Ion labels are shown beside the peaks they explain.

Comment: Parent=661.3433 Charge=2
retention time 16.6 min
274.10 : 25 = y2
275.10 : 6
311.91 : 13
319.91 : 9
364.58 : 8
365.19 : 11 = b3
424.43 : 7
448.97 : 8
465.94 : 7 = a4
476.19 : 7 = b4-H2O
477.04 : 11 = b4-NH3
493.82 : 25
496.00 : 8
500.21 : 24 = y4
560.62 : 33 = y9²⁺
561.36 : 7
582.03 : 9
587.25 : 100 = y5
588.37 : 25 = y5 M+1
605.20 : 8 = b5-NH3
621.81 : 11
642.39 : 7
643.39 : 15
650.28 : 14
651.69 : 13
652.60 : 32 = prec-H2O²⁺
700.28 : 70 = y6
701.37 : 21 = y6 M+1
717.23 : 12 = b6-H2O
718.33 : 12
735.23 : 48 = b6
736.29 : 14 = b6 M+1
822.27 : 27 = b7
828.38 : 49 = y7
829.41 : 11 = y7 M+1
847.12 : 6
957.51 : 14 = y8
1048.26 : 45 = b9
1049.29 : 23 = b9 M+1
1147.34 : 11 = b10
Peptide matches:
1. SNYEKISPEVR: 0.99
Calculated monoisotopic mass: 1320.6674 Da
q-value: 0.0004
Protein: Glutamate synthase (NADH) small subunit (C8U37_10540, A0A2T5IMU9)
Position in protein: 13-23
Organism: Trichococcus patagoniensis
Neutral mass: 1320.672 Da

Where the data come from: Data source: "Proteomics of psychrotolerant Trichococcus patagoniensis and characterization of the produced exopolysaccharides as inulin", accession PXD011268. The material is from Trichococcus patagoniensis. Sample conditions: strain: DSM 18806T; material: cells; treatment: growth at 30 °C; extract: French press lysate, in-gel tryptic digest; fraction: gel slice b. The proteins underwent trypsin digestion. The fragmentation method was CID, and the measurements were made on LTQ Orbitrap. MS2 resolution: low (0.5 m/z tolerance).